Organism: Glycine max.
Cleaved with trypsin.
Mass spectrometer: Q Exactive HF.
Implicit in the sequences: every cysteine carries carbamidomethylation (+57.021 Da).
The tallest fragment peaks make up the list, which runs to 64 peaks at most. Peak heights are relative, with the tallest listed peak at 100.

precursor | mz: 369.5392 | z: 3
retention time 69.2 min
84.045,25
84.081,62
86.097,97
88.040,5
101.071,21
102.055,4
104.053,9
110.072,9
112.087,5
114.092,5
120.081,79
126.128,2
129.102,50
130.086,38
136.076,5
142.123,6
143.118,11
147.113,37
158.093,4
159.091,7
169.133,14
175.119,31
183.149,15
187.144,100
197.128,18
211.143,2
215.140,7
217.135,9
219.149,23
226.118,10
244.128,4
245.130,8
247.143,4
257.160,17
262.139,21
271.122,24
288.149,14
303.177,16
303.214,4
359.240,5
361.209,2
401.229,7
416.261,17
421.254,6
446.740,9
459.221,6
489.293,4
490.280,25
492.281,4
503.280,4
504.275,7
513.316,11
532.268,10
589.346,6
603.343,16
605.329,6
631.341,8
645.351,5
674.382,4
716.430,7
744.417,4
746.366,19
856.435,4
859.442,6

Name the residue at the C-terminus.
K (lysine).

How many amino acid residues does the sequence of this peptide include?
The peptide is 9 residues long.

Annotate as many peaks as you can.
y1 (147.113); y2 (262.139); y3 (361.209); y5 (605.329); y7++ (446.740); y8++ (503.280); b2 (215.140); y1-H2O (129.102); y1-NH3 (130.086); y2-H2O (244.128); b2-H2O (197.128); a2 (187.144); int LM-CO (217.135); int FV-CO (219.149); int LM (245.130); int FV (247.143); int MR (288.149); int RPF (401.229); int PFVD (459.221); int MRPF (532.268); imm K-NH3 (84.081); imm L/I (86.097); imm D (88.040); imm M (104.053); imm R-NH3 (112.087); imm F (120.081)

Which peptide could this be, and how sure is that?
TLMRPFVDK
P(correct): 99%

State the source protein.
Alpha-galactosidase (LOC100804290, I1L6Y9), residues 383 to 391 (not unique: other genes encoding it, 1).

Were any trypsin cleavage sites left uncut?
There are none.

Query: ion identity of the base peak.
Peak m/z 187.144 -> a2: the first 2 residues (TL), charge 1+, minus CO.